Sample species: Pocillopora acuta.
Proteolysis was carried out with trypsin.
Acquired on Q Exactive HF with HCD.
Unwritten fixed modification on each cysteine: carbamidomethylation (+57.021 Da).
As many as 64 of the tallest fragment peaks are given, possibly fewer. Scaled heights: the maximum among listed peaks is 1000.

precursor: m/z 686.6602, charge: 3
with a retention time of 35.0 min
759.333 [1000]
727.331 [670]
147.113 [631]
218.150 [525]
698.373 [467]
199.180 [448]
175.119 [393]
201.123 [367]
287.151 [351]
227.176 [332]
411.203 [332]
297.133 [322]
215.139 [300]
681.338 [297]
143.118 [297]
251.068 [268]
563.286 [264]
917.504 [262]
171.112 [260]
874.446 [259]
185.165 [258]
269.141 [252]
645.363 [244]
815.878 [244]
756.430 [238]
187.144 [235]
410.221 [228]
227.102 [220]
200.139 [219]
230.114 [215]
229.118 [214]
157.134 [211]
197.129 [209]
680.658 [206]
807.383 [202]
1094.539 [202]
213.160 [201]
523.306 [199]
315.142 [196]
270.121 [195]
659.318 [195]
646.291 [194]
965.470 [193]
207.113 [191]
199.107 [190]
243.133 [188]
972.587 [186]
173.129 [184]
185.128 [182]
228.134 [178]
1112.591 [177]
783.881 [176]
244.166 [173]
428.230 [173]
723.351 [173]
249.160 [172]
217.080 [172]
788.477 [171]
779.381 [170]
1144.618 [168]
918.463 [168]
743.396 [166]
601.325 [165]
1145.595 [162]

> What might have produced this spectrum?
QWILPETDHMMALEESK (0.99)

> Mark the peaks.
y1 (147.113) | y7 (807.383) | y11++ (646.291) | y13++ (759.333) | y14++ (815.878) | y16++ (965.470) | b2 (315.142) | b3 (428.230) | b12++ (727.331) | b13++ (783.881) | y6-NH3 (659.318) | b2-H2O (297.133) | b3-H2O (410.221) | b3-NH3 (411.203) | b4-H2O (523.306) | a2 (287.151) | parent-H2O+++ (680.658)